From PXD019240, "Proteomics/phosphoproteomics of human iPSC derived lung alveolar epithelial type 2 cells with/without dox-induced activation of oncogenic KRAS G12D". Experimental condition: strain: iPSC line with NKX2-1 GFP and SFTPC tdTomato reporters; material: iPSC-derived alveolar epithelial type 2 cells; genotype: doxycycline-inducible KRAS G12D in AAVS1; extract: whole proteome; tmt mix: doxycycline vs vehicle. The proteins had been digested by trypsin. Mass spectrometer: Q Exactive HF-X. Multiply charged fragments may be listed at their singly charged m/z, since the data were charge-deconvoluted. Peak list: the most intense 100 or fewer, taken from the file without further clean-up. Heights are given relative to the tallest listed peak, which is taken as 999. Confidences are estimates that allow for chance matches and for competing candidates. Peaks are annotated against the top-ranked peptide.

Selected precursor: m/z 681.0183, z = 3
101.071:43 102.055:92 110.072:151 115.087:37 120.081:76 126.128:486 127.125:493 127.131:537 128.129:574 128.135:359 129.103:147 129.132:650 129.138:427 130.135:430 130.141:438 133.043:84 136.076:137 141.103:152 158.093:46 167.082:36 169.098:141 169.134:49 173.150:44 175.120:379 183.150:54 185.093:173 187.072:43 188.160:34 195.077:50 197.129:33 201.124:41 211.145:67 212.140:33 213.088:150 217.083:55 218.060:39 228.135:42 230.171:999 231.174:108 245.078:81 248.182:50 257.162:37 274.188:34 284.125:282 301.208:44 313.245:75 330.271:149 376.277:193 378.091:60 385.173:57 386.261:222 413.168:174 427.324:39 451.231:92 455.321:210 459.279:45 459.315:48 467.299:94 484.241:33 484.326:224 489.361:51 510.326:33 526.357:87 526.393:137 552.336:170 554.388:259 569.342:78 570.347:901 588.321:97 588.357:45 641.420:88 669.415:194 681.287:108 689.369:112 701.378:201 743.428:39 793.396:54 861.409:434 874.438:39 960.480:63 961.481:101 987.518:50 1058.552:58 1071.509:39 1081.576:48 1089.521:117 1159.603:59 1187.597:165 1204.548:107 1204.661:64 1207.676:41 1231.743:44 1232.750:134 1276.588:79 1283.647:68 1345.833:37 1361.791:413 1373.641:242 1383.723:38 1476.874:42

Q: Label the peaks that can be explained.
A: 175.120 y1 +R, 274.188 y2 +V, 484.326 y4 +PL, 701.378 y6 +GC[Carbamidomethyl], 861.409 y7 +C[Carbamidomethyl], 960.480 y8 +V, 1089.521 y9 +E, 1204.548 y10 +D, 213.088 b2 +DP, 570.347 b3 +K[TMT6plex], 669.415 b4 +V, 1081.576 b8, 158.093 y1-NH3, 257.162 y2-NH3, 467.299 y4-NH3, 1071.509 y9-H2O, 195.077 b2-H2O, 552.336 b3-H2O, 185.093 a2, 641.420 a4, 284.125 int(PAD), 378.091 int(C[Carbamidomethyl]GC[Carbamidomethyl]), 413.168 int(PADE), 554.388 int(PK[TMT6plex]V), 102.055 immonium E, 133.043 immonium C(cam), 230.171 tag ion, 126.128 tag reporter, 127.125 tag reporter, 127.131 tag reporter, 128.129 tag reporter, 128.135 tag reporter, 129.132 tag reporter, 129.138 tag reporter, 130.135 tag reporter, 130.141 tag reporter, 231.174 tag ion isotope

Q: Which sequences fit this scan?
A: DPK[TMT6plex]VPADEVC[Carbamidomethyl]GC[Carbamidomethyl]PLVR
ID confidence: 99%

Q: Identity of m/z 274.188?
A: Peak m/z 274.188 -> y2: the last 2 residues (VR), charge 1+.

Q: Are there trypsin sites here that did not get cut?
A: 1 in total, after K3.

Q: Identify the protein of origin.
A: CXXC-type zinc finger protein 1 (CXXC1, Q9P0U4), residues 555 to 570.

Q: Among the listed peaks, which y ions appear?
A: y1, y2, y4, y6, y7, y8, y9 and y10.